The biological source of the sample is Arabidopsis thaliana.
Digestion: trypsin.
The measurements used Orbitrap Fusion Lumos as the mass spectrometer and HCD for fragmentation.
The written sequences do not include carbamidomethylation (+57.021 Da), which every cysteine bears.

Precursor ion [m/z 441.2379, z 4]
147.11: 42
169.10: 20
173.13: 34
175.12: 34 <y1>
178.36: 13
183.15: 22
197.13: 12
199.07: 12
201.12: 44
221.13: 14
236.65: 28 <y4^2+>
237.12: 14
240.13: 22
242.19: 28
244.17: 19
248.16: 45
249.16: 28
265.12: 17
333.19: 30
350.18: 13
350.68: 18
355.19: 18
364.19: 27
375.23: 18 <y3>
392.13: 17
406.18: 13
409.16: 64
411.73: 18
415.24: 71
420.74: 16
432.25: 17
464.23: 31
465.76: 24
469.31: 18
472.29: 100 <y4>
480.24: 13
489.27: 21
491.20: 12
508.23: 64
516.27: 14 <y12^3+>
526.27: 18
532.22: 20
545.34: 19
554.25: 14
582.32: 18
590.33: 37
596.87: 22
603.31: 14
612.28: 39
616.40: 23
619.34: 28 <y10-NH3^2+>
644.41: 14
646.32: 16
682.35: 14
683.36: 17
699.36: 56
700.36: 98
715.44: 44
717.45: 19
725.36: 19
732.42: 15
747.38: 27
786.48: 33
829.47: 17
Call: SKYEHQEFLKPSLR
Confidence: 90%
Elemental formula: C80H124N22O23 | Theoretical neutral mass: 1760.9210 Da | Precursor error: +0.9 ppm | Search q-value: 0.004 | Measured neutral mass: 1760.922 Da